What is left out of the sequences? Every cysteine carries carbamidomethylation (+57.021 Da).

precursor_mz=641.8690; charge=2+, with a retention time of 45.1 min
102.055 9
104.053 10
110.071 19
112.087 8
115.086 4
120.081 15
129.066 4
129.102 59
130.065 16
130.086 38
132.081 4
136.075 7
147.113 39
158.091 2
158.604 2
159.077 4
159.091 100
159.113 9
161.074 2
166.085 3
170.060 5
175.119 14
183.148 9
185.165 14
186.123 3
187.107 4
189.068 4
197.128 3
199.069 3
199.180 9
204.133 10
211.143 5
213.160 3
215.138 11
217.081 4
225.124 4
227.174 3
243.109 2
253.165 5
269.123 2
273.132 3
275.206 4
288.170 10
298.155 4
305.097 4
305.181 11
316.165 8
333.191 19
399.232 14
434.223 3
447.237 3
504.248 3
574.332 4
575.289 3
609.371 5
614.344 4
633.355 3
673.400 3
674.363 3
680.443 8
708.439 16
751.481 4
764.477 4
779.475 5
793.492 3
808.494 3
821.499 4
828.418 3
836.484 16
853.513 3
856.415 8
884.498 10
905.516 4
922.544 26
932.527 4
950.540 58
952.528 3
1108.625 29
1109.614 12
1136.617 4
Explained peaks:
m/z 147.11: y1
m/z 333.19: y2
m/z 447.24: y3
m/z 575.29: y5
m/z 674.36: y6
m/z 884.50: y8
m/z 399.23: b3
m/z 609.37: b5
m/z 708.44: b6
m/z 779.48: b7
m/z 950.54: b9
m/z 1136.62: b10
m/z 129.10: y1-H2O
m/z 130.09: y1-NH3
m/z 316.17: y2-NH3
m/z 225.12: b2-H2O
m/z 932.53: b9-H2O
m/z 102.06: a1
m/z 215.14: a2
m/z 680.44: a6
m/z 751.48: a7
m/z 922.54: a9
m/z 1108.63: a10
m/z 633.36: p-NH3^2+
m/z 129.07: internal AG
m/z 183.15: internal PL-CO
m/z 185.17: internal LV-CO
m/z 211.14: internal PL
m/z 213.16: internal LV
m/z 243.11: internal AGN
m/z 112.09: imm(R-NH3)
m/z 159.09: imm(W)
Leading candidate: EIRPLVAGNWK
Conf.: 0.99
Error: +3.2 ppm
Matched intensity: 65%
Backbone bonds with an ion: 7 of 10
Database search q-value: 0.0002
Protein match: Triosephosphate isomerase (tpiA, A0A1I7NW68)
Protein positions: 7-17
Observed mass: 1281.723 Da

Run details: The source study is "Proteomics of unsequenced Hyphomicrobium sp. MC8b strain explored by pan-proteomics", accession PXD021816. Sample source (organism): Hyphomicrobium sp. MC8b. The sample: strain: MC8b; material: cells; medium: mineral minimal medium; time: exponential phase; genome: PRJEB40967. The digesting enzyme was trypsin. Analysis was carried out on Q Exactive HF.